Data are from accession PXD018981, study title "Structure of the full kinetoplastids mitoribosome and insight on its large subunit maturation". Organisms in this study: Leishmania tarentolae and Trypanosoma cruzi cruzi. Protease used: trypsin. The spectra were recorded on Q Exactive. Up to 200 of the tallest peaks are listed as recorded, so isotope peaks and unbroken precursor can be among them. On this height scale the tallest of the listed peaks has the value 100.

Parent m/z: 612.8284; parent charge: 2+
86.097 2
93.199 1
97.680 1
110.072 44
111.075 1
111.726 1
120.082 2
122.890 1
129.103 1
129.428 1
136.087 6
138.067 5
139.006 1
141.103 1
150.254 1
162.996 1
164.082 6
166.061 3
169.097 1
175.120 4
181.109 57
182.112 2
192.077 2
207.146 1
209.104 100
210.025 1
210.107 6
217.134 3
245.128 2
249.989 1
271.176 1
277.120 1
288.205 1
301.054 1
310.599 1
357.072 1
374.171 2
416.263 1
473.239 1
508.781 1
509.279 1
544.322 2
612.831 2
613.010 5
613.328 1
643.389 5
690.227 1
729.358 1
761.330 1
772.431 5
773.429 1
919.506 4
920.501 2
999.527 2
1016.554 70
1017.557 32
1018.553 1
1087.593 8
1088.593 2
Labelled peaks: imm. L/I = 86.097, imm. H = 110.072, imm. H+i = 111.075, imm. F = 120.082, internal-AP-CO = 141.103, internal-AP = 169.097, y1 = 175.120, a2 = 181.109, a2+i = 182.112, b2 = 209.104, b2+i = 210.107, internal-PF-CO = 217.134, internal-PF = 245.128, y2-NH3 = 271.176, internal-FE = 277.120, y2 = 288.205, internal-PFE = 374.171, y3 = 416.263, internal-PFEV = 473.239, y8^2 = 508.781, y8^2+i = 509.279, y4 = 544.322, parent^2 = 612.831, parent^2+i = 613.328, y5 = 643.389, internal-PFEVQQ = 729.358, y6 = 772.431, y6+i = 773.429, y7 = 919.506, y7+i = 920.501, y8-NH3 = 999.527, y8 = 1016.554, y8+i = 1017.557, y8+2i = 1018.553, y9 = 1087.593, y9+i = 1088.593
Peptide matches:
1. HAPFEVQQLR (0.99)
PTMs: none; Chemical formula: C55H85N17O15; Monoisotopic mass: 1223.6411 Da; Matched intensity: 90%; Cleavages seen: 9 of 9; Precursor neutral mass: 1223.642 Da